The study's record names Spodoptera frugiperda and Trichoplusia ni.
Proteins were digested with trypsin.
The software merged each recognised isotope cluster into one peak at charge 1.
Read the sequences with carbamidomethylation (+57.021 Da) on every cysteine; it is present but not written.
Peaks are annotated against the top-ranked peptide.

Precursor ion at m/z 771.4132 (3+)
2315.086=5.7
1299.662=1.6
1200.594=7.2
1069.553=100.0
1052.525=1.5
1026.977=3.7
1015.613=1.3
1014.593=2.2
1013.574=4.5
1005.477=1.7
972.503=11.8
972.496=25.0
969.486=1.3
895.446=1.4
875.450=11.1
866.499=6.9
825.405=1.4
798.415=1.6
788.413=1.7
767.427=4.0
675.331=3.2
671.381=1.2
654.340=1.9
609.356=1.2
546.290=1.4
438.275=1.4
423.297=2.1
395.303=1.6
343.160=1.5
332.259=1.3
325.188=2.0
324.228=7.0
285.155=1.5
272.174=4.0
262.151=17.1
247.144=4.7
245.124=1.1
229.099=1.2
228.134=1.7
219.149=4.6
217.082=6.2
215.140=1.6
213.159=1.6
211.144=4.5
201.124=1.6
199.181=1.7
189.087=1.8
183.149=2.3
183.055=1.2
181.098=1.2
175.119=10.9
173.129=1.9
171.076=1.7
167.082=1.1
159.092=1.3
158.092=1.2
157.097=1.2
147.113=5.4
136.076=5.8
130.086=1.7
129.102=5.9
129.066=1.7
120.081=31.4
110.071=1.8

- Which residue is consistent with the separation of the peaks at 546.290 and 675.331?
  Difference 129.041, in line with glutamate (E) (residue mass 129.043).

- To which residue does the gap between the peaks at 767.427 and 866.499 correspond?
  It works out to 99.072, which fits valine (V) (residue mass 99.068).

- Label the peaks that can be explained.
  175.119 y1 +R, 546.290 y4 +ELE, 675.331 y5 +E, 788.413 y6 +I, 875.450 y7 +S, 972.496 y8 +P, 1069.553 y9 +P, 1200.594 y10 +M, 1299.662 y11 +V, 217.082 b2 +TD, 654.340 b6, 767.427 b7 +L, 866.499 b8 +V, 1013.574 b9 +F, 158.092 y1-NH3, 1052.525 y9-NH3, 189.087 a2, 173.129 internal-SI-CO, 183.149 internal-PL-CO, 201.124 internal-SI, 211.144 internal-PL, 213.159 internal-LV, 219.149 internal-VF-CO, 228.134 internal-LN, 229.099 internal-MP, 247.144 internal-VF, 324.228 internal-PLL, 325.188 internal-LNP, 343.160 internal-DLN, 423.297 internal-PLLV, 120.081 Imm-F

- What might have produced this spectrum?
  TDLNPLLVFVMPPSIEELER, very high

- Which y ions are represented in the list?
  y1, y4, y5, y6, y7, y8, y9, y10 and y11.

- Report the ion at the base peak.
  At m/z 1069.553 the ion is y9, which denotes the last 9 residues (PPSIEELER), charge 1+.